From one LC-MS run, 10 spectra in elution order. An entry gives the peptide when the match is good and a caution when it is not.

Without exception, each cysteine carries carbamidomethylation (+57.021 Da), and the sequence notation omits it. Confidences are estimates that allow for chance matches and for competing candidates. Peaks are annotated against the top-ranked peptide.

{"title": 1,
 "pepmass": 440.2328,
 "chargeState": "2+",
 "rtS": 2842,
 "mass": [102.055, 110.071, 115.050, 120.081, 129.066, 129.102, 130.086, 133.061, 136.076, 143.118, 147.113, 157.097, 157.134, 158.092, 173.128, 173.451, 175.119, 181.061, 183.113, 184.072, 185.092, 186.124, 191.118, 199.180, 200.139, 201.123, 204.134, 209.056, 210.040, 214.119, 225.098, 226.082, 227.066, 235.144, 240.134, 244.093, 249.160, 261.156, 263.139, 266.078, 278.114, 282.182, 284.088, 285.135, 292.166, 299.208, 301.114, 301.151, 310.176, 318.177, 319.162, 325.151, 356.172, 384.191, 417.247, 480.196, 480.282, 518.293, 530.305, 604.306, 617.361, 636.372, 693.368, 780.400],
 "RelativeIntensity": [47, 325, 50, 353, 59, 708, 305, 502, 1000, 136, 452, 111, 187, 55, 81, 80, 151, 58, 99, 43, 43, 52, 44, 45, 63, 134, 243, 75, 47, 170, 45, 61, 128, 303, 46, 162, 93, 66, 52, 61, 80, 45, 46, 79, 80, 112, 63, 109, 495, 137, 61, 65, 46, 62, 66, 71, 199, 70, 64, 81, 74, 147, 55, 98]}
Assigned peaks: {"147.113": "y1 +K", "310.176": "y2 +Y", "480.282": "y4 +GI", "636.372": "y6 +GV", "244.093": "b2 +DQ", "301.114": "b3 +G", "129.102": "y1-H2O", "130.086": "y1-NH3", "292.166": "y2-H2O", "226.082": "b2-H2O", "227.066": "b2-NH3", "284.088": "b3-NH3", "214.119": "GVG internal", "136.076": "imm. Y"}
Call: DQGVGIYK [confident]

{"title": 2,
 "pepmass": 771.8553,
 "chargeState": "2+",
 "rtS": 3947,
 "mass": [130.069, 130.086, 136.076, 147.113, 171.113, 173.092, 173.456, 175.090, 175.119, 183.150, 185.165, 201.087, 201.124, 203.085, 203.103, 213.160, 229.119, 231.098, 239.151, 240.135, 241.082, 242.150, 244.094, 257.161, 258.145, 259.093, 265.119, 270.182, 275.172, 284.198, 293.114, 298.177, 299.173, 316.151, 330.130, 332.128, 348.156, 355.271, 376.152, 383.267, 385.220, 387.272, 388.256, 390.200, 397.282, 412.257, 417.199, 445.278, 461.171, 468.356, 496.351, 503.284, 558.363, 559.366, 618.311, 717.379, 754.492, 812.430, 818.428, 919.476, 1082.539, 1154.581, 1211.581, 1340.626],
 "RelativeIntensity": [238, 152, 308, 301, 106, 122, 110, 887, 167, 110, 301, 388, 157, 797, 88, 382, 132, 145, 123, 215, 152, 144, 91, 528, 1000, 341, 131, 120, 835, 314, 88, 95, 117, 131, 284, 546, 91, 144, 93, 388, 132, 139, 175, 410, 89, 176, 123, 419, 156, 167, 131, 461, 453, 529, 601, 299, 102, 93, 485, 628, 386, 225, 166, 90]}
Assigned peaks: {"147.113": "y1 +K", "275.172": "y2 +Q", "390.200": "y3 +D", "503.284": "y4 +L", "618.311": "y5 +D", "717.379": "y6 +V", "818.428": "y7 +T", "919.476": "y8 +T", "1082.539": "y9 +Y", "1211.581": "y10 +E", "1340.626": "y11 +E", "203.085": "b2 +MA", "332.128": "b3 +E", "461.171": "b4 +E", "130.086": "y1-NH3", "257.161": "y2-H2O", "258.145": "y2-NH3", "175.090": "a2", "173.092": "AE-CO internal", "201.087": "AE internal", "201.124": "TV internal", "203.103": "TT internal", "229.119": "DL internal", "231.098": "EE-CO internal", "241.082": "EE-H2O internal", "244.094": "DQ internal", "259.093": "EE internal", "265.119": "YT internal", "293.114": "EY internal", "316.151": "TVD internal", "330.130": "AEE internal", "417.199": "TTVD internal", "136.076": "imm. Y"}
Call: MAEEYTTVDLDQK [confident]

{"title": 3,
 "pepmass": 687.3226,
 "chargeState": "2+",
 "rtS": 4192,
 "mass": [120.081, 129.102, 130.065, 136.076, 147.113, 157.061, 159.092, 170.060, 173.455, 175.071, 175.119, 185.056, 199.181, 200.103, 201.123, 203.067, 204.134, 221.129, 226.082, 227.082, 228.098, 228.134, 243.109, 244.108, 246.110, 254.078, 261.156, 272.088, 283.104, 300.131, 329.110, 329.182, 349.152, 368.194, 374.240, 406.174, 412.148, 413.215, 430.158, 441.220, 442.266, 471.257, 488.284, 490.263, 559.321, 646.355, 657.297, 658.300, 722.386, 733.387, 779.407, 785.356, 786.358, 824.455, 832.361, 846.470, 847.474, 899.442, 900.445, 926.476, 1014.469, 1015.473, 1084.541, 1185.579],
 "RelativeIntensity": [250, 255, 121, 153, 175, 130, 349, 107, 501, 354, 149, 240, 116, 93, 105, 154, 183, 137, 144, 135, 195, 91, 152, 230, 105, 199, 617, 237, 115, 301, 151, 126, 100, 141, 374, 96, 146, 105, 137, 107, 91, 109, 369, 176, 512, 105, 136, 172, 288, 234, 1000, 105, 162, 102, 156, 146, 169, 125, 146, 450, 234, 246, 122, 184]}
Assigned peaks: {"147.113": "y1 +K", "204.134": "y2 +G", "261.156": "y3 +G", "374.240": "y4 +L", "488.284": "y5 +N", "559.321": "y6 +A", "722.386": "y7 +Y", "779.407": "y8 +G", "926.476": "y9 +F", "1084.541": "y11 +GT", "203.067": "b2 +DS", "129.102": "y1-H2O", "471.257": "y5-NH3", "185.056": "b2-H2O", "272.088": "b3-H2O", "329.110": "b4-H2O", "430.158": "b5-H2O", "175.071": "a2", "228.098": "SGT-H2O internal", "228.134": "NL internal", "246.110": "SGT internal", "349.152": "YAN internal", "406.174": "GYAN internal", "120.081": "imm. F", "136.076": "imm. Y"}
Call: DSSGTFGYANLGGK [confident]
Apparently also in the isolation window: GNQLLISGVSANAK [z=2] - b3 300.131, b4 413.215, y5 490.263, y7 646.355, y8 733.387, y9 846.470

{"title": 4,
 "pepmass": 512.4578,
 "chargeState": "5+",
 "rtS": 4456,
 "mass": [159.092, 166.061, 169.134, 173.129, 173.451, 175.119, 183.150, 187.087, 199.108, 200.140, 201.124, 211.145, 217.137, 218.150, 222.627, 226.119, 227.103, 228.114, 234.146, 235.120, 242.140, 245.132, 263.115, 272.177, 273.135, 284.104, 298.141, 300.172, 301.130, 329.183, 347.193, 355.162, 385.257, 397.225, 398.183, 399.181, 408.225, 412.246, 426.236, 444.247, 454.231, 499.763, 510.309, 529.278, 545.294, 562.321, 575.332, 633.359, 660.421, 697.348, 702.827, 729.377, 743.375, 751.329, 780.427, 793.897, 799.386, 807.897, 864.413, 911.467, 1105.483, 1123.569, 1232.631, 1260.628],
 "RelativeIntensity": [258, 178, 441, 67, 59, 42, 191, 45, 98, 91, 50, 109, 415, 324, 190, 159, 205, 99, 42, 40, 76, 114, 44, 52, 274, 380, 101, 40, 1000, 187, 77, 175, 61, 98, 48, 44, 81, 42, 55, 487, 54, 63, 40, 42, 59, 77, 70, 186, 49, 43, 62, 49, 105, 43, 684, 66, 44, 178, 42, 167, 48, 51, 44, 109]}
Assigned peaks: {"218.150": "y2 +AK", "347.193": "y3 +E", "444.247": "y4 +P", "222.627": "y4^2", "545.294": "y5 +T", "499.763": "y9^2", "301.130": "b2 +YH", "398.183": "b3 +P", "697.348": "b5 +IW", "200.140": "y2-H2O", "201.124": "y2-NH3", "329.183": "y3-H2O", "426.236": "y4-H2O", "454.231": "b7-NH3^2", "273.135": "a2", "298.141": "PEA internal", "355.162": "PQE internal", "397.225": "PIW internal", "399.181": "HFN internal", "510.309": "PIWL internal", "159.092": "imm. W"}
Call: YHPIWLNTHFNHPQEVTPEAK [fairly confident]

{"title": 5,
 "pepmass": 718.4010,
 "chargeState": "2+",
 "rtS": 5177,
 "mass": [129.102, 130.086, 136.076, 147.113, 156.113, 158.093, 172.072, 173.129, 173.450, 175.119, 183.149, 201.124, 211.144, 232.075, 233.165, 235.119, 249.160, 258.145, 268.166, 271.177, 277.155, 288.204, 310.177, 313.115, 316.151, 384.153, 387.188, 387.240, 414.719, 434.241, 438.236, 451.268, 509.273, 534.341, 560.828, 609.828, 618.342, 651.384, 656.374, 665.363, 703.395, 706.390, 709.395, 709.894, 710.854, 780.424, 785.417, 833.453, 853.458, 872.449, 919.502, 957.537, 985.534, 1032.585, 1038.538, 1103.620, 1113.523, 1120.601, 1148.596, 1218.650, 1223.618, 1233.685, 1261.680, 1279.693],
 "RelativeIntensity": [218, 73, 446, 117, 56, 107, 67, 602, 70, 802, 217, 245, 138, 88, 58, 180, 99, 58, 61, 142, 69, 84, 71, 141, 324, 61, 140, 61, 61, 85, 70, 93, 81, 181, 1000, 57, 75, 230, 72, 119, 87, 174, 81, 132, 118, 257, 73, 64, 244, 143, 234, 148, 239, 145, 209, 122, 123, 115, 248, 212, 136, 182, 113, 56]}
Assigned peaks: {"175.119": "y1 +R", "288.204": "y2 +L", "451.268": "y3 +Y", "651.384": "y5 +SI", "780.424": "y6 +E", "560.828": "y9^2 +ALR", "618.342": "y10^2 +D", "201.124": "b2 +SL", "316.151": "b3 +D", "387.188": "b4 +A", "656.374": "b6 +LR", "785.417": "b7 +E", "872.449": "b8 +S", "985.534": "b9 +I", "1148.596": "b10 +Y", "1261.680": "b11 +L", "158.093": "y1-NH3", "271.177": "y2-NH3", "434.241": "y3-NH3", "919.502": "y7-NH3", "1032.585": "y8-NH3", "1103.620": "y9-NH3", "1218.650": "y10-NH3", "609.828": "y10-NH3^2", "173.129": "a2", "957.537": "a9", "1120.601": "a10", "1233.685": "a11", "709.395": "parent-H2O^2", "709.894": "parent-NH3^2", "249.160": "IY-CO internal", "277.155": "IY internal", "136.076": "imm. Y"}
Call: SLDALRESIYLR [confident]

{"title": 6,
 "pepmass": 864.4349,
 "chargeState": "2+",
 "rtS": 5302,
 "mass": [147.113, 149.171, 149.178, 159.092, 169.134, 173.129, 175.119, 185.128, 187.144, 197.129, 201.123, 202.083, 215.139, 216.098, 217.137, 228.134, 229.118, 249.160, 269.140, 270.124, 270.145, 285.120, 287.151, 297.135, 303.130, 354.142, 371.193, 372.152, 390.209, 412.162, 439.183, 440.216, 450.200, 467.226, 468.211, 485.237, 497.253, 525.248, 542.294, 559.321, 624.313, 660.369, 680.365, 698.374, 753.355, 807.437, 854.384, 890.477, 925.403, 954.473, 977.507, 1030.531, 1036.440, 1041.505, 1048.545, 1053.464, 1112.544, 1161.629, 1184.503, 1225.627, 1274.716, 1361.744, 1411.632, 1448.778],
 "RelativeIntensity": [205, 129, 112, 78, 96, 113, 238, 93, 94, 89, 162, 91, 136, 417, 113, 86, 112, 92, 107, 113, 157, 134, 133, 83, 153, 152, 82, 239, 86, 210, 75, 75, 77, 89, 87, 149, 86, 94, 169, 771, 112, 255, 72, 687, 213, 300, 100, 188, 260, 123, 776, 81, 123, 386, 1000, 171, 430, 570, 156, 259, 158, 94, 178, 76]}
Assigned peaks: {"175.119": "y1 +R", "559.321": "y5", "660.369": "y6 +T", "807.437": "y7 +F", "954.473": "y8 +M(+15.99)", "1041.505": "y9 +S", "1112.544": "y10 +A", "1225.627": "y11 +L", "216.098": "b2 +TN", "303.130": "b3 +S", "542.294": "y5-NH3", "890.477": "y8-CH4SO", "977.507": "y9-CH4SO", "1048.545": "y10-CH4SO", "1161.629": "y11-CH4SO", "1274.716": "y12-CH4SO", "1361.744": "y13-CH4SO", "1448.778": "y14-CH4SO", "285.120": "b3-H2O", "372.152": "b4-H2O", "485.237": "b5-H2O"}
Call: TNSSLLASM(+15.99)FTPSSIR [confident]

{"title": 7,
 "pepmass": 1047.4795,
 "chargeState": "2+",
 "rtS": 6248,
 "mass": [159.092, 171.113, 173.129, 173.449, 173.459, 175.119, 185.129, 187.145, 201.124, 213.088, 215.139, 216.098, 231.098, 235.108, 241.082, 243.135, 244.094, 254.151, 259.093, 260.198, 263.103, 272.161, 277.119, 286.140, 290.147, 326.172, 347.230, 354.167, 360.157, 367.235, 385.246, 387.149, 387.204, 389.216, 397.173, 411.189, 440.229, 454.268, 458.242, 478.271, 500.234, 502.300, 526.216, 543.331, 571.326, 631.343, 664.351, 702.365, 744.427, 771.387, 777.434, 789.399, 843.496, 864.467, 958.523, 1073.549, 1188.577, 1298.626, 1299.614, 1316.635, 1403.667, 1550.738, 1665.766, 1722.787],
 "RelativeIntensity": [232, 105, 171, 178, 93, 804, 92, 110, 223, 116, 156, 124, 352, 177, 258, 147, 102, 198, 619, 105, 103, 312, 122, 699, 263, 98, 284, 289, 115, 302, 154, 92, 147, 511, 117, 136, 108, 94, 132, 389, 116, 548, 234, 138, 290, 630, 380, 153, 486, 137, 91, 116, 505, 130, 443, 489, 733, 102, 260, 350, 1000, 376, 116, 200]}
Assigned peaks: {"175.119": "y1 +R", "290.147": "y2 +D", "389.216": "y3 +V", "502.300": "y4 +I", "631.343": "y5 +E", "744.427": "y6 +I", "843.496": "y7 +V", "958.523": "y8 +D", "1073.549": "y9 +D", "1188.577": "y10 +D", "1316.635": "y11 +Q", "1403.667": "y12 +S", "1550.738": "y13 +F", "1665.766": "y14 +D", "1722.787": "y15 +G", "259.093": "b2 +EE", "1298.626": "y11-H2O", "1299.614": "y11-NH3", "241.082": "b2-H2O", "354.167": "b3-H2O", "411.189": "b4-H2O", "526.216": "b5-H2O", "231.098": "a2", "171.113": "LG internal", "215.139": "EL-CO internal", "216.098": "SQ internal", "235.108": "FS internal", "243.135": "EL internal", "244.094": "QD internal", "263.103": "DF internal", "286.140": "LGD internal"}
Call: EELGDFSQDDDVIEIVDR [confident]

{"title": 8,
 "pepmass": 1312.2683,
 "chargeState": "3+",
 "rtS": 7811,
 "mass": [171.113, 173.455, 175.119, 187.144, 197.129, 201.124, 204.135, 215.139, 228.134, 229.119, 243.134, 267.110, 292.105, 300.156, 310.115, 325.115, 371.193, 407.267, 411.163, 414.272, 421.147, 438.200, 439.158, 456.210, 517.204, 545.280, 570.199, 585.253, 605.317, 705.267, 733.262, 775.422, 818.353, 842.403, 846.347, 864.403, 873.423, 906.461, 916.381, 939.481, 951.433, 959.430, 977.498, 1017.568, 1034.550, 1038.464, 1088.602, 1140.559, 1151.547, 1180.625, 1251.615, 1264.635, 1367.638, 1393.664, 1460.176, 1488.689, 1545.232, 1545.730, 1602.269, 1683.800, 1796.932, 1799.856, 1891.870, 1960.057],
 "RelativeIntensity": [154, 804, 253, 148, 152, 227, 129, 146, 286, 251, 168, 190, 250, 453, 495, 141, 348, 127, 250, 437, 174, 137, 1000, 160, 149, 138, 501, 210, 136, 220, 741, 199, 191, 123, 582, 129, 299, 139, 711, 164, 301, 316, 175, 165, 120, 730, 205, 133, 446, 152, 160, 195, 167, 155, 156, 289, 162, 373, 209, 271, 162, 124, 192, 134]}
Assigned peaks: {"175.119": "y1 +R", "545.280": "y6", "864.403": "y9 +STM", "951.433": "y10 +S", "1038.464": "y11 +S", "1151.547": "y12 +I", "1264.635": "y13 +L", "1393.664": "y14 +E", "1891.870": "y18", "1460.176": "y27^2", "1488.689": "y28^2 +G", "1545.232": "y29^2 +L", "310.115": "b3 +GDH", "439.158": "b4 +E", "570.199": "b5 +M", "733.262": "b6 +Y", "846.347": "b7 +L", "959.430": "b8 +L", "292.105": "b3-H2O", "421.147": "b4-H2O", "411.163": "a4", "705.267": "a6", "818.353": "a7", "171.113": "LG internal", "201.124": "TV internal", "215.139": "EL-CO internal", "243.134": "EL internal", "267.110": "HE internal", "1545.730": "y29^2+i"}
Call: GDHEMYLLGWGTVTRDPDYGMFELISSSTMGAAGNR [fairly confident]

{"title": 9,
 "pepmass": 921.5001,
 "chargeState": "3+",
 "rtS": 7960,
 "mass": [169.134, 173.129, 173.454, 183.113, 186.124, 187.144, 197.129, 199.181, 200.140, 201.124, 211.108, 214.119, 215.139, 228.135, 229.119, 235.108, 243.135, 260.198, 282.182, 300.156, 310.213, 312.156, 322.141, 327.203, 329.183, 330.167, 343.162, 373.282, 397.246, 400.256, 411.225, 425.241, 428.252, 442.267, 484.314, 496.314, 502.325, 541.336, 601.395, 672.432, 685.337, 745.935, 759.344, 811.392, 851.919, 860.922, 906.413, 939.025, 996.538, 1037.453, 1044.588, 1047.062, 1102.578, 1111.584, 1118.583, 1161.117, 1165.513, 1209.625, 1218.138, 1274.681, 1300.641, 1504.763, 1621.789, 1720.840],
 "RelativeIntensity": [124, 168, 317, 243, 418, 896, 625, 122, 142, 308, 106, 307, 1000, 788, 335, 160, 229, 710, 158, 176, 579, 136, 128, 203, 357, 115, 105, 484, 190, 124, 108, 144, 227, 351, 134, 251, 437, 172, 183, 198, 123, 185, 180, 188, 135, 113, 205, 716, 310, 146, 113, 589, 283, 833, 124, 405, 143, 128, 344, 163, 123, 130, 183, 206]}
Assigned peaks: {"260.198": "y2 +LK", "373.282": "y3 +L", "187.144": "y3^2", "502.325": "y4 +E", "601.395": "y5 +V", "672.432": "y6 +A", "745.935": "y13^2", "939.025": "y17^2", "996.538": "y18^2 +D", "1047.062": "y19^2 +T", "1111.584": "y20^2 +E", "1161.117": "y21^2 +V", "1218.138": "y22^2 +N", "1274.681": "y23^2 +L", "215.139": "b2 +LT", "442.267": "b4 +LN", "541.336": "b5 +V", "484.314": "y4-H2O", "1102.578": "y20-H2O^2", "1209.625": "y22-NH3^2", "197.129": "b2-H2O", "310.213": "b3-H2O", "425.241": "b4-NH3", "173.129": "SI-CO internal", "183.113": "SI-H2O internal", "186.124": "NV-CO internal", "200.140": "LN-CO internal", "201.124": "SI internal", "211.108": "VE-H2O internal", "214.119": "NV internal", "228.135": "LN internal", "229.119": "VE internal", "235.108": "YA internal", "243.135": "IE internal", "300.156": "DAL internal", "312.156": "VET-H2O internal", "322.141": "SYA internal", "327.203": "LNV internal", "329.183": "TLN internal", "330.167": "VET internal", "343.162": "NVE internal", "428.252": "TLNV internal"}
Call: LTLNVETDGSIEIRDALSYAVELLK [tentative]; or LTLNVETDGSIEIRDAISYAVELLK [tentative]
I/L variants: identical fragment masses.
Apparently also in the isolation window: CYAGDIAMEVSSEAIQMFGGYGYSR [z=3] - y7 759.344, y8 906.413, y9 1037.453, y10 1165.513

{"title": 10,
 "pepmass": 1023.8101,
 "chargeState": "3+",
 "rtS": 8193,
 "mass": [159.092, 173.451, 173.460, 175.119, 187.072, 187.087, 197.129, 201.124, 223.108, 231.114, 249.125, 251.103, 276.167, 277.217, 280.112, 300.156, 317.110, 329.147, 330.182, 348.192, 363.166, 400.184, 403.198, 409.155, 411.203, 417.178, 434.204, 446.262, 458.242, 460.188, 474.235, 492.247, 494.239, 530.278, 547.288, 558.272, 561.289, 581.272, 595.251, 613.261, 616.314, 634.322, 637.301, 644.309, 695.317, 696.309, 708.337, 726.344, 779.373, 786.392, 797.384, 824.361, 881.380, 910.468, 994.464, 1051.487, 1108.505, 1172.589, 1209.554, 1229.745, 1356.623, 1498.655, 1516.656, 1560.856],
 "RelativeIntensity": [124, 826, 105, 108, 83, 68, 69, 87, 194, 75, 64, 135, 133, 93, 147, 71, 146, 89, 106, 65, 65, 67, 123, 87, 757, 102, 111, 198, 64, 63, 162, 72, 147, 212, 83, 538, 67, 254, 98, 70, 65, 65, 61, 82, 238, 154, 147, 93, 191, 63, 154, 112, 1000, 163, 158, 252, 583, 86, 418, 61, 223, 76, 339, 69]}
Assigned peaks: {"175.119": "y1 +R", "276.167": "y2 +T", "494.239": "y4 +SM", "581.272": "y5 +S", "695.317": "y6 +N", "824.361": "y7 +E", "881.380": "y8 +G", "994.464": "y9 +I", "1051.487": "y10 +G", "1108.505": "y11 +G", "1209.554": "y12 +T", "1356.623": "y13 +F", "1516.656": "y14 +C", "251.103": "b2 +SY", "492.247": "b5 +IGA", "726.344": "b7 +YA", "797.384": "b8 +A", "910.468": "b9 +I", "1498.655": "y14-H2O", "403.198": "b4-H2O", "474.235": "b5-H2O", "637.301": "b6-H2O", "708.337": "b7-H2O", "779.373": "b8-H2O", "223.108": "a2", "187.072": "DA internal", "231.114": "FT-H2O internal", "249.125": "FT internal", "300.156": "DAI internal", "329.147": "GGVD internal", "363.166": "GAYA internal", "409.155": "CFT internal", "460.188": "DAIC internal"}
Call: SYIGAYAAIMGGVDAICFTGGIGENSSMTR [confident]

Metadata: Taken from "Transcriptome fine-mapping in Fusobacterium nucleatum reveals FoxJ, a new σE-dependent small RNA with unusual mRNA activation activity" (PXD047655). Species of origin: Fusobacterium nucleatum subsp. nucleatum ATCC 23726. Sample conditions: strain: ATCC 23726; material: cells; genome: NZ_CP028109.1. Proteins were cut into peptides with trypsin. Mass spectrometer: Orbitrap Fusion. Fragmentation method: HCD.